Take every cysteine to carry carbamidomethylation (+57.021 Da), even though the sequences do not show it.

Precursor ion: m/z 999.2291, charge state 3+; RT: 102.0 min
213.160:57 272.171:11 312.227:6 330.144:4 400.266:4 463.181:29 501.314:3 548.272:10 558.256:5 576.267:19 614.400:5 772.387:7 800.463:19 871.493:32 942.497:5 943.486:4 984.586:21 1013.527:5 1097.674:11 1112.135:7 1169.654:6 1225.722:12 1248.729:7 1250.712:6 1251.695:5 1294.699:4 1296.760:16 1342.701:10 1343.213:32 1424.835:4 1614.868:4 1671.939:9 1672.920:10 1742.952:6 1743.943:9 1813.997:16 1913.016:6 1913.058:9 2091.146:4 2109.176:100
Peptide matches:
1. VLVPSYDLPVVAAGW(kyn)QAQLIAGELTKPR 85%
Formula: C138H223N35O39 | Theoretical neutral mass: 2994.6542 Da | Precursor error: +3.7 ppm | Matched intensity: 75% | Cleavages seen: 18 of 27 | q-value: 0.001 | Protein: Pyrroloquinoline quinone-dependent pyranose dehydrogenase beta-propeller domain-containing protein (SMACR_09305, A0A8S8ZWW0) | Location: 27-54 | Taxon: Sordaria macrospora | Measured neutral mass: 2994.665 Da
Ions assigned: 213.16: b2 | 272.17: y2 | 312.23: b3 | 400.27: y3 | 463.18: int. PSYD | 501.31: y4 | 576.27: int. PSYDL | 614.40: y5 | 800.46: y7 | 871.49: y8 | 984.59: y9 | 1097.67: y10 | 1225.72: y11 | 1296.76: y12 | 1424.84: y13 | 1671.94: y15 | 1742.95: y16 | 1743.94: y16 isotope | 1814.00: y17 | 1913.06: y18 | 2091.15: y20-H2O | 2109.18: y20

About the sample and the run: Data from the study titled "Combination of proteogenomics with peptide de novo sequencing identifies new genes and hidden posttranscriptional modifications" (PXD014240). Sample organism: Sordaria macrospora. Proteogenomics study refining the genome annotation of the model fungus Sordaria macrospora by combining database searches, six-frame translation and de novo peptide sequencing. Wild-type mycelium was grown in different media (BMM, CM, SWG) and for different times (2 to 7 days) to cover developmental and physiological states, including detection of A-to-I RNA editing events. Experimental condition: strain: R19027 (wild type); genotype: wild type; genome: PRJNA391581; material: mycelium; time: 7 days; medium: BMM liquid medium; method: trypsin digestion, pH 8. The proteins had been digested by trypsin.